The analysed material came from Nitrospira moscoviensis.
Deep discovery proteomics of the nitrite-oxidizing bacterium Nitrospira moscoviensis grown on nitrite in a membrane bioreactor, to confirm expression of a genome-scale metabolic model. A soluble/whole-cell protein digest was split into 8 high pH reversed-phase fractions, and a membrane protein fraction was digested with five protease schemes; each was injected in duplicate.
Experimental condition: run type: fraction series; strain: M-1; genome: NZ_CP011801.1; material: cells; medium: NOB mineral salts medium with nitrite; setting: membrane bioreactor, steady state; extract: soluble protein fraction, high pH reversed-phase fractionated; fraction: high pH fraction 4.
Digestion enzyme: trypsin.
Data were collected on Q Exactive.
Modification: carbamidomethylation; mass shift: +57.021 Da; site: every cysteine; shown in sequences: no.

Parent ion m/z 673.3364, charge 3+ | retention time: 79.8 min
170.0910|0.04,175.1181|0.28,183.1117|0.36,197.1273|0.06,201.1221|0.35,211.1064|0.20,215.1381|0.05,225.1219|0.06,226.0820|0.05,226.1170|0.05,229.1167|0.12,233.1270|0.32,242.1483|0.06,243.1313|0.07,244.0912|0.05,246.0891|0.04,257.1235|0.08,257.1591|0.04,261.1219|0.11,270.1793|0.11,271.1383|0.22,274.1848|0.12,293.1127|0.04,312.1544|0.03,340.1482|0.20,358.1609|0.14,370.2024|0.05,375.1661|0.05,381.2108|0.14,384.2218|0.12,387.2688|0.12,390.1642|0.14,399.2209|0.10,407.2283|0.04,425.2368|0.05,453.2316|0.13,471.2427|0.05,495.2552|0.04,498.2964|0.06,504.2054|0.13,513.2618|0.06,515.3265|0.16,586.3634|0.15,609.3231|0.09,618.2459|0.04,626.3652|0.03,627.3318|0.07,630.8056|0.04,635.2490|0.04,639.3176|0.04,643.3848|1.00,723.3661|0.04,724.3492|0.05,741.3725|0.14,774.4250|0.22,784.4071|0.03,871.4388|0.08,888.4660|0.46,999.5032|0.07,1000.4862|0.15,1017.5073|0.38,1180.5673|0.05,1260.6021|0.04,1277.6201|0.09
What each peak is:
175.1181  y1
274.1848  y2
387.2688  y3
515.3265  y4
586.3634  y5
643.3848  y6
774.4250  y7
888.4660  y8
1017.5073  y9
1180.5673  y10
1277.6201  y11
639.3176  y11(2+)
229.1167  b2
358.1609  b3
471.2427  b4
627.3318  b5
741.3725  b6
257.1591  y2-NH3
498.2964  y4-NH3
871.4388  y8-NH3
999.5032  y9-H2O
1000.4862  y9-NH3
1260.6021  y11-NH3
630.8056  y11-NH3(2+)
211.1064  b2-H2O
340.1482  b3-H2O
453.2316  b4-H2O
609.3231  b5-H2O
723.3661  b6-H2O
724.3492  b6-NH3
201.1221  a2
215.1381  internal-EL-CO
225.1219  internal-EL-H2O
226.0820  internal-EN-H2O
233.1270  internal-PY-CO
242.1483  internal-QL
243.1313  internal-EL
244.0912  internal-EN
246.0891  internal-NM
257.1235  internal-GAQ
261.1219  internal-PY
270.1793  internal-LK[+27.9949]
271.1383  internal-K[+27.9949]N
293.1127  internal-YE
375.1661  internal-NPY
381.2108  internal-ELK[+27.9949]-H2O
384.2218  internal-LK[+27.9949]N
390.1642  internal-PYE
399.2209  internal-ELK[+27.9949]
504.2054  internal-NPYE
513.2618  internal-ELK[+27.9949]N
635.2490  internal-PYENM
Peptide: EVELK[+27.9949]NPYENMGAQLVR
Probability correct: 90%
Competing matches: none found
Explained intensity: 90% | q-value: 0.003 | Neutral mass: 2016.987 Da | Order not fixed by the main ion series: E1-V2